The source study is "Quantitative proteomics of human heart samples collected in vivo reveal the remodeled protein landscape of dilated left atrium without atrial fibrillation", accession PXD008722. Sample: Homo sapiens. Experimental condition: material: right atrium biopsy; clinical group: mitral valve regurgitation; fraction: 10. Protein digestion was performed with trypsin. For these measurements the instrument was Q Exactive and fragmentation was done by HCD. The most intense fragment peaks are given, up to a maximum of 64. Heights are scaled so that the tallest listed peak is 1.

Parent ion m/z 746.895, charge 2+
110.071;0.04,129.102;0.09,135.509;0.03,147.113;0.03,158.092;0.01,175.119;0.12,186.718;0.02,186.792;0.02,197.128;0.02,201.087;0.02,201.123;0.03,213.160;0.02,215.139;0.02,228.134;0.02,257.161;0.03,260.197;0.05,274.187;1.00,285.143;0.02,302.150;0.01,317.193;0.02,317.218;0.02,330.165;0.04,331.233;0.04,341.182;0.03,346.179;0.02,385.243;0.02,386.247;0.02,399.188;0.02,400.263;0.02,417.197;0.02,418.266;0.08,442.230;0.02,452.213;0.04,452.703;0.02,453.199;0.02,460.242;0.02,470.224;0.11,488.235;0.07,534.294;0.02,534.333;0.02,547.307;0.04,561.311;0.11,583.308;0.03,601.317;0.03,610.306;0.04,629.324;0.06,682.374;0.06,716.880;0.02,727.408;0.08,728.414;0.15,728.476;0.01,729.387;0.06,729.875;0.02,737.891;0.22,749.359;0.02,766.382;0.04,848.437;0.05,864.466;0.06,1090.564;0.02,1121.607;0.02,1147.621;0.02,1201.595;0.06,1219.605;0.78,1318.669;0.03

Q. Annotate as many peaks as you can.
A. 175.119 -> y1 | 274.187 -> y2 | 727.408 -> y7 | 864.466 -> y8 | 1121.607 -> y10 | 561.311 -> y10++ | 682.374 -> y12++ | 629.324 -> b5 | 766.382 -> b6 | 1219.605 -> b11 | 610.306 -> b11++ | 1318.669 -> b12 | 158.092 -> y1-NH3 | 257.161 -> y2-NH3 | 749.359 -> b6-NH3 | 1201.595 -> b11-H2O | 215.139 -> a2 | 737.891 -> prec-H2O++ | 110.071 -> Imm-H

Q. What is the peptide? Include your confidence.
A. EIETRHPGLADVR
Posterior probability: 0.99
Other possibilities: none

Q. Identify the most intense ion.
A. The peak at m/z 274.187 is y2: the last 2 residues (VR), charge 1+.

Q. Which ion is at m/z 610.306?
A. m/z 610.306 corresponds to b11++, i.e. the first 11 residues (EIETRHPGLAD), charge 2+.

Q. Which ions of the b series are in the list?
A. b5, b6, b11 and b12.

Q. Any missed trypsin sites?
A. 1 left uncut: after R5.